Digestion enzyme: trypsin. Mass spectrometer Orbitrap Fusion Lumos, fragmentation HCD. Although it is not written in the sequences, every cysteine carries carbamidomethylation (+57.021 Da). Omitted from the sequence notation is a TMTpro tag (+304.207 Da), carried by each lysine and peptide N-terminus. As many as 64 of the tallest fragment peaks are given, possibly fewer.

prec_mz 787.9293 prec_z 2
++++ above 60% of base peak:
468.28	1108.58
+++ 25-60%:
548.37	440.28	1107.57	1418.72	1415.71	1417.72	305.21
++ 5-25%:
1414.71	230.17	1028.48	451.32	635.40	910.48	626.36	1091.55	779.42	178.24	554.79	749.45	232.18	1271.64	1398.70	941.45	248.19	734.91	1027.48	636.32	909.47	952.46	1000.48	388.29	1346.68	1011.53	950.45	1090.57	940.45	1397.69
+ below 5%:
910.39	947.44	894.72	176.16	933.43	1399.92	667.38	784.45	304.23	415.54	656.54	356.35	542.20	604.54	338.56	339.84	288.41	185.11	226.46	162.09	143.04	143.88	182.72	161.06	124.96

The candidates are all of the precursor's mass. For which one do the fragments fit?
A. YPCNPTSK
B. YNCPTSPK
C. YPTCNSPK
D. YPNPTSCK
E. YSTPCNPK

YPTCNSPK, option C. Totals of matched b and y ions: 3 for A, 7 for B, 9 for C, 3 for D and 5 for E.

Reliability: confident, 99%
Peak labels: intact tag (305.21), a1 (440.28), y1 (451.32), b1 (468.28), y2 (548.37), y3 (635.40), y4 (749.45), prec-NH3^2 (779.42), y5 (909.47), b5 (940.45), b6 (1027.48), y7 (1107.57)